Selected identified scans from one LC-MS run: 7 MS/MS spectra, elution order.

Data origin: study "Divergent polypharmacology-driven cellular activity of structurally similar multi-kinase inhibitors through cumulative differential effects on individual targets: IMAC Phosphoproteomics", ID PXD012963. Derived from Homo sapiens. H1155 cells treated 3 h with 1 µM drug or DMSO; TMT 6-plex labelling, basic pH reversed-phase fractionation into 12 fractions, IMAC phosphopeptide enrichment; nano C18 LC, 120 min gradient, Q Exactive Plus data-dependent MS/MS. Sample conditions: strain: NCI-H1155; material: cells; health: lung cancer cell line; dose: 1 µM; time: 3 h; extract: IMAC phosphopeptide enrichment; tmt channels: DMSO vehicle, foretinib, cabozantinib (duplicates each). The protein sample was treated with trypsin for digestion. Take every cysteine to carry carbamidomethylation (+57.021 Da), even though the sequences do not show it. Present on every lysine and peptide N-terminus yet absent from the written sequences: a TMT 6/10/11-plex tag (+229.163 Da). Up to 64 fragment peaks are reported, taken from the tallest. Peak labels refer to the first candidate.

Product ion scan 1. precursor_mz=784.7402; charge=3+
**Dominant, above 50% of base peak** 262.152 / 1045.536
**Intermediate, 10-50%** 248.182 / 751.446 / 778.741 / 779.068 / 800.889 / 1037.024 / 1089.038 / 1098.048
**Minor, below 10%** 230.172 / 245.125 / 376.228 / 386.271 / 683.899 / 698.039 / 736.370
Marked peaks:
262.152: y2
736.370: y11^2
800.889: y12^2
386.271: b1
751.446: b4
376.228: b4^2
683.899: b7^2
1045.536: b14^2
245.125: y2-NH3
1037.024: b14-NH3^2
230.172: whole tag
Match: RLHDEKEETAGSYDSR as its M+1 isotope
Confidence: fairly high

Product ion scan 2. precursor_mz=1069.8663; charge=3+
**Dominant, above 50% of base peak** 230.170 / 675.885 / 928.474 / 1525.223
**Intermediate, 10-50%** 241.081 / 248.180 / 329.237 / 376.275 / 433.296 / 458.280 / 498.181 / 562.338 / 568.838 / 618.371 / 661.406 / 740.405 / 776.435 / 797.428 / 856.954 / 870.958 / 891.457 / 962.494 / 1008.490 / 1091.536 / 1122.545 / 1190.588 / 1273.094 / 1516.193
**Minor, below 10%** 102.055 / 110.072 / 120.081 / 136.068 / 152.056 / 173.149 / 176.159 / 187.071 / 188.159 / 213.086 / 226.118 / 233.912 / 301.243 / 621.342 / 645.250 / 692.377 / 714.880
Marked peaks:
376.275: y1
433.296: y2
562.338: y3
661.406: y4
776.435: y5
891.457: y6
962.494: y7
1091.536: y8
329.237: b1
458.280: b2
621.342: b3
692.377: b4
568.838: b6^2
618.371: b7^2
675.885: b8^2
740.405: b9^2
797.428: b10^2
870.958: b11^2
928.474: b12^2
1008.490: b13^2
1122.545: b15^2
1273.094: b18^2
301.243: a1
187.071: int. AD
102.055: Imm-E
120.081: Imm-F
230.170: whole tag
Match: VEYASKVDENFDCVEADDVEGK as its M+2 isotope
Confidence: high

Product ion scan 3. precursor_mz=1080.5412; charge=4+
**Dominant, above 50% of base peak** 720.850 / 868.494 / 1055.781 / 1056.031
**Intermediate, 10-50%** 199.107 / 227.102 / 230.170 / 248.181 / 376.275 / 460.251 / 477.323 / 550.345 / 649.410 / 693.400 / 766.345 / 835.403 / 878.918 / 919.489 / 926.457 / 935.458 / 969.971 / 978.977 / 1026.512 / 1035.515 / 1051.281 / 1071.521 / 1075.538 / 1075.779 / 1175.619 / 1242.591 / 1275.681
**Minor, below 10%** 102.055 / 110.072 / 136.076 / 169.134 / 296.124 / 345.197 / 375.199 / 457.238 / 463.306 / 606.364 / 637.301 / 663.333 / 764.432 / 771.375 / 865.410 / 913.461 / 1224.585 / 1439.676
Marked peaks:
376.275: y1
463.306: y2
550.345: y3
649.410: y4
764.432: y5
868.494: y12^2
345.197: b1
913.461: b5
457.238: b5^2
663.333: b9^2
720.850: b10^2
771.375: b11^2
835.403: b12^2
878.918: b13^2
935.458: b14^2
978.977: b15^2
1035.515: b16^2
1175.619: y18-H3PO4^2
1275.681: y20-H3PO4^2
926.457: b14-H2O^2
969.971: b15-H2O^2
1026.512: b16-H2O^2
1242.591: b20-H3PO4^2
1075.538: p-H2O^4
1075.779: p-NH3^4
199.107: int. PE-CO
227.102: int. PE
102.055: Imm-E
230.170: whole tag
Match: DRWPEVSPEDTQSLSLSEES(ph)PSKETSLDVSSK as its M+2 isotope
Confidence: fairly high

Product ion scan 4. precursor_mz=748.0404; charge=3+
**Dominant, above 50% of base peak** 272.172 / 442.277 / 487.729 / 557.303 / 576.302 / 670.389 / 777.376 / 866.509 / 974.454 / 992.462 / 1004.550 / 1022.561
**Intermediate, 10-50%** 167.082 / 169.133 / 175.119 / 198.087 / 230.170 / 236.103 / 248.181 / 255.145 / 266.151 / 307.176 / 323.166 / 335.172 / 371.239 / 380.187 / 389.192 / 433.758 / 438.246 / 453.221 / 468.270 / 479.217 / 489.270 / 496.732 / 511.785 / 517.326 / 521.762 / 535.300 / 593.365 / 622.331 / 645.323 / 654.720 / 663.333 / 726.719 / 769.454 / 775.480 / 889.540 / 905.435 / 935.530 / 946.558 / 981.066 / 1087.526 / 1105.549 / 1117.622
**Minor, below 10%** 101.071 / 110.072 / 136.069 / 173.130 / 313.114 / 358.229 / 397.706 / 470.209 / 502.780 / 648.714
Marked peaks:
175.119: y1
272.172: y2
371.239: y3
442.277: y4
557.303: y5
670.389: y6
769.454: y7
866.509: y8
433.758: y8^2
358.229: b2
255.145: y2-NH3
935.530: y9-H3PO4
468.270: y9-H3PO4^2
1022.561: y10-H3PO4
511.785: y10-H3PO4^2
101.071: Imm-Q
230.170: whole tag
Match: AGM(ox)SSNQSISS(ph)PVLDAVPR as its M+1 isotope
Confidence: fairly high

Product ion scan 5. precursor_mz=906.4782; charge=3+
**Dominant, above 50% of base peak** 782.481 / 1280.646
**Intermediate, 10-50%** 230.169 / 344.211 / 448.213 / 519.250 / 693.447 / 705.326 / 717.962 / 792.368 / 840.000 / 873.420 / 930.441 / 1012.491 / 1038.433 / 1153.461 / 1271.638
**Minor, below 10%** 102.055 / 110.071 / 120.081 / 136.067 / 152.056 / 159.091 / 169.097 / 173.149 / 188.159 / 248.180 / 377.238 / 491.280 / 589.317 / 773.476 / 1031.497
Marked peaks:
693.447: y4
717.962: y8^2
782.481: y9^2
840.000: y10^2
344.211: b1
491.280: b2
792.368: b5
1038.433: b7
1153.461: b8
1012.491: b13^2
773.476: y9-H2O^2
102.055: Imm-E
120.081: Imm-F
230.169: whole tag
Match: NFGEDMDDERLKDLFGK as its M+1 isotope
Confidence: fairly high

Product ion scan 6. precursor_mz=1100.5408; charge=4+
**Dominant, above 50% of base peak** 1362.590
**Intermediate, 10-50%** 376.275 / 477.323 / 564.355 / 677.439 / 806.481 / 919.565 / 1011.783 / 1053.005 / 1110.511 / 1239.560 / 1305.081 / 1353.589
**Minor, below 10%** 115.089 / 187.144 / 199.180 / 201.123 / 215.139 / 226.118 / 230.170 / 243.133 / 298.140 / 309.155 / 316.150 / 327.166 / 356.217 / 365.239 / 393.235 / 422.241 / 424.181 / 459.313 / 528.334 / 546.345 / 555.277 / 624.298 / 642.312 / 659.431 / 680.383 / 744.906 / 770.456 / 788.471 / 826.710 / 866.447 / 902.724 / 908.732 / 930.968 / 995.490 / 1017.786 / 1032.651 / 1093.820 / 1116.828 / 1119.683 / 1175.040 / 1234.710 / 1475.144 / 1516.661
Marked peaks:
376.275: y1
477.323: y2
564.355: y3
677.439: y4
806.481: y5
919.565: y6
1032.651: y7
1119.683: y8
1234.710: y9
680.383: b8^2
744.906: b9^2
866.447: b12^2
930.968: b13^2
995.490: b14^2
1053.005: b15^2
1110.511: b16^2
1175.040: b17^2
1239.560: b18^2
826.710: b18^3
1305.081: b19^2
1362.590: b20^2
908.732: b20^3
1475.144: b22^2
459.313: y2-H2O
546.345: y3-H2O
659.431: y4-H2O
788.471: y5-H2O
1353.589: b20-H2O^2
1516.661: b23-H2O^2
187.144: int. TI-CO
201.123: int. SL
215.139: int. TI
226.118: int. PQ
243.133: int. IE
298.140: int. IDS-H2O
309.155: int. PQT-H2O
316.150: int. IDS
327.166: int. PQT
356.217: int. LIE
555.277: int. PQTID
642.312: int. PQTIDS
230.170: whole tag
Match: RKEAEGTEEGGEEEDDEEMDPQTIDSLIELSTK as its M+2 isotope
Confidence: high

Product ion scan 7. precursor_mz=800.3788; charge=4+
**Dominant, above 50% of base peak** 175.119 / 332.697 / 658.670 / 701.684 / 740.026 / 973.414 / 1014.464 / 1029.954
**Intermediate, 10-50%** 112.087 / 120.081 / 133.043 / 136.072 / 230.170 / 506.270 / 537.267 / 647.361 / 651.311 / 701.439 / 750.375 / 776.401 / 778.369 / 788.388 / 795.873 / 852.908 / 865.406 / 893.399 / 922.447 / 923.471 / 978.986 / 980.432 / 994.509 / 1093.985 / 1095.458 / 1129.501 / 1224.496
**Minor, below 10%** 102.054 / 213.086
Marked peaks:
175.119: y1
332.697: y5^2
506.270: y8^2
788.388: y12^2
852.908: y13^2
658.670: y15^3
701.684: y16^3
740.026: y17^3
778.369: y18^3
537.267: b2
651.311: b3
750.375: b4
865.406: b5
980.432: b6
1095.458: b7
1224.496: b8
893.399: b12^2
973.414: b13^2
1029.954: b14^2
1093.985: b15^2
1129.501: b16^2
647.361: y5-NH3
776.401: y6-NH3
923.471: y7-NH3
994.509: y8-NH3
922.447: y14-NH3^2
978.986: y15-NH3^2
795.873: p-NH3^4
102.054: Imm-E
112.087: Imm-R-NH3
120.081: Imm-F
133.043: Imm-C(cam)
230.170: whole tag
Match: FCNVDDDELREYCIQAFESFVRR as its M+1 isotope
Confidence: high